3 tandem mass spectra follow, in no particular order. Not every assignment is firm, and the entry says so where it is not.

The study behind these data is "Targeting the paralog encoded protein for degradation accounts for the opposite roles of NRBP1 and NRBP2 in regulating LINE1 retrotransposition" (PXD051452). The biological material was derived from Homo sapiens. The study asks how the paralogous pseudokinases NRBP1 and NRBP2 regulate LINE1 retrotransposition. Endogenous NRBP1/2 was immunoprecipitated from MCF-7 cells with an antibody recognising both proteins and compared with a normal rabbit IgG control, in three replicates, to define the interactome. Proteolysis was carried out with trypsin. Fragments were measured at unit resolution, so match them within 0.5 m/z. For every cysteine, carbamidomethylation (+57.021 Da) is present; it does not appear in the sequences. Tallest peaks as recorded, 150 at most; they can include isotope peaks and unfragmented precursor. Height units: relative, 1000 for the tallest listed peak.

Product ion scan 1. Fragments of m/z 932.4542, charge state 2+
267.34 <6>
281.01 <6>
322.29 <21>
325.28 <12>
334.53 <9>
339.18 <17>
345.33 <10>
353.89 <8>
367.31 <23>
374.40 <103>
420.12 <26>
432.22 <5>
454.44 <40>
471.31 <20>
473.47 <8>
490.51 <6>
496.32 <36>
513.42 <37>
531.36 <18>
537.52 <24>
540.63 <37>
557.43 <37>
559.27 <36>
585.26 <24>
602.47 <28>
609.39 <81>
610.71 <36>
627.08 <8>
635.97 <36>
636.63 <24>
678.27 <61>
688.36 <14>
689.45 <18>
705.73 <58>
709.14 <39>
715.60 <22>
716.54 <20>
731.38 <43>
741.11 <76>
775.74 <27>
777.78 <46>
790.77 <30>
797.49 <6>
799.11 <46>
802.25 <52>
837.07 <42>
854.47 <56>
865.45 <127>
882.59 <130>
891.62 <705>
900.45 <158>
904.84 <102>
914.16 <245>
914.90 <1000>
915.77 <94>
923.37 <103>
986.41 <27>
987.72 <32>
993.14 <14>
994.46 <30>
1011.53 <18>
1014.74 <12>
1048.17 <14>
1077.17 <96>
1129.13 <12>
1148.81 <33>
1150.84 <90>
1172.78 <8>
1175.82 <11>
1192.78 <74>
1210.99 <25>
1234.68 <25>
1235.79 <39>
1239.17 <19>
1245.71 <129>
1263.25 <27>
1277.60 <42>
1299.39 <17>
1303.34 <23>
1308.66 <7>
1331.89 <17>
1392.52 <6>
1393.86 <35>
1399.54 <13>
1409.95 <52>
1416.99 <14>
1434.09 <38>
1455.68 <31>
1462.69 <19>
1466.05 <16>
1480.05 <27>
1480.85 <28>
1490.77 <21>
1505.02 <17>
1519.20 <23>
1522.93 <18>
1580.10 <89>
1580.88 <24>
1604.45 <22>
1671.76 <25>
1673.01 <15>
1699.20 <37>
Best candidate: [Acetyl]-NQVAM[Oxidation]NPTNTVFDAKR
Confidence in the match: 0.85
Not ruled out: anything else 0.15
Interpreted peaks:
367.31 → b3-NH3
374.40 → y3
602.47 → b5
636.63 → y5
705.73 → y12++
741.11 → y13++
790.77 → y14++
914.90 → b8
915.77 → b8 isotope
923.37 → prec-H2O++
1148.81 → y10
1245.71 → y11-NH3
1409.95 → y12
1480.85 → y13
1490.77 → b13
1580.10 → y14

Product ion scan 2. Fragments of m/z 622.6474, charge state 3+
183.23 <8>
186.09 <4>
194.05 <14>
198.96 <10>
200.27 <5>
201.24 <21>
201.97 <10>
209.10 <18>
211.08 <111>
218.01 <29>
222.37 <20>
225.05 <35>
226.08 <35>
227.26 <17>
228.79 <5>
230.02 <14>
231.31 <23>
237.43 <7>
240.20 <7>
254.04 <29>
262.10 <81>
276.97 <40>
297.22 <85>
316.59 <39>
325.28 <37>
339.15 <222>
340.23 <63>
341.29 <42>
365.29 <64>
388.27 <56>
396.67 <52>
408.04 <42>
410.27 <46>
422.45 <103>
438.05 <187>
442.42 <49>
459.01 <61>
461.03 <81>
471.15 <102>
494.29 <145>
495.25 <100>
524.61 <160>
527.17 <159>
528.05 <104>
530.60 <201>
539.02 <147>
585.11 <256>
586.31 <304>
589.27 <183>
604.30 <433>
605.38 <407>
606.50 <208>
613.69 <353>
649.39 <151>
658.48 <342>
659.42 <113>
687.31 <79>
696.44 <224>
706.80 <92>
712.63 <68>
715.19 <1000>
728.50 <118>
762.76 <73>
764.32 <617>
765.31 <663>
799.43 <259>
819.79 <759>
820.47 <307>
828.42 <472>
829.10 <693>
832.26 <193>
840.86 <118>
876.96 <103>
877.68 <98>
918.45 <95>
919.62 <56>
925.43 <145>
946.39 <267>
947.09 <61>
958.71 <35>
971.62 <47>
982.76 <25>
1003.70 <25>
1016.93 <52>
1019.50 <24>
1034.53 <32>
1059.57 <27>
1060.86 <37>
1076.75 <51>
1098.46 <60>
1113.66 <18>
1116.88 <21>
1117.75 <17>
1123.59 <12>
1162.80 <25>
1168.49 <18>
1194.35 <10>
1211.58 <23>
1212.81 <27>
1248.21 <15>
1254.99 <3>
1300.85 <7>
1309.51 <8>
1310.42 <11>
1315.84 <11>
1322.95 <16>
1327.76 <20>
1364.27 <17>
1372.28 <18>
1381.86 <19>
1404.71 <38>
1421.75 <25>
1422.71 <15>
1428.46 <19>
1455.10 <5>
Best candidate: [Delta:H(2)C(2)]-LAQVIFDKNDSDFEAK
Confidence in the match: 0.60
Not ruled out: anything else 0.40
Interpreted peaks:
211.08 → b2
218.01 → y2
339.15 → b3
410.27 → a4
438.05 → b4
471.15 → b8++ or y12-H2O+++
494.29 → y4
527.17 → y9++
585.11 → y10++
586.31 → b10++
649.39 → y11-H2O++
658.48 → y11++
696.44 → y6
715.19 → y12++
764.32 → y13++
828.42 → y14++
925.43 → y8
1168.49 → y10

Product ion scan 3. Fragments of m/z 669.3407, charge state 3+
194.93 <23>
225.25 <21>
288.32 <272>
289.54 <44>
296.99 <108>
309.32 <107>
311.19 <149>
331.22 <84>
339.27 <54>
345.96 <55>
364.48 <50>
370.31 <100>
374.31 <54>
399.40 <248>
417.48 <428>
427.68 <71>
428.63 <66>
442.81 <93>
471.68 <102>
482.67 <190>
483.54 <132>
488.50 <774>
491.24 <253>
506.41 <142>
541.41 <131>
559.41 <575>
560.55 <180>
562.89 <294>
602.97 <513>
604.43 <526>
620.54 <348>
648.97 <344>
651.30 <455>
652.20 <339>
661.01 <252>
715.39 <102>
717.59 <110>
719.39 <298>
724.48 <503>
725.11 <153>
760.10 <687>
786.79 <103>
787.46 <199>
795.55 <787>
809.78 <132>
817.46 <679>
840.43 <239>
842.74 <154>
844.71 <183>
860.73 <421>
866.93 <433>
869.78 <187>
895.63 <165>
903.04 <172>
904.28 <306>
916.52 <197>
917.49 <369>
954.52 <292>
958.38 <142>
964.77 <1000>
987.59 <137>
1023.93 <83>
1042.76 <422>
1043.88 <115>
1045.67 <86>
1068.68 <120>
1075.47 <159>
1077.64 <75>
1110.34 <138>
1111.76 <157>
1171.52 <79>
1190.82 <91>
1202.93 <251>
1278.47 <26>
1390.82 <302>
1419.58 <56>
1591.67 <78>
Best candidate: VTQDELKEVFE[Methyl]DAAEIR
Confidence in the match: 0.70
Not ruled out: VTQDELKEVFED[Methyl]AAEIR 0.20
Interpreted peaks, taking the likeliest candidate:
288.32 → y2
399.40 → y3-H2O
417.48 → y3
488.50 → y4
541.41 → y5-H2O
559.41 → y5
560.55 → y5 isotope
602.97 → y15+++
661.01 → y11++
717.59 → y12++
724.48 → b12++
760.10 → b13++
795.55 → b14++
817.46 → y7
916.52 → b16++
964.77 → y8
1042.76 → b9
1043.88 → b9 isotope
1045.67 → y9-H2O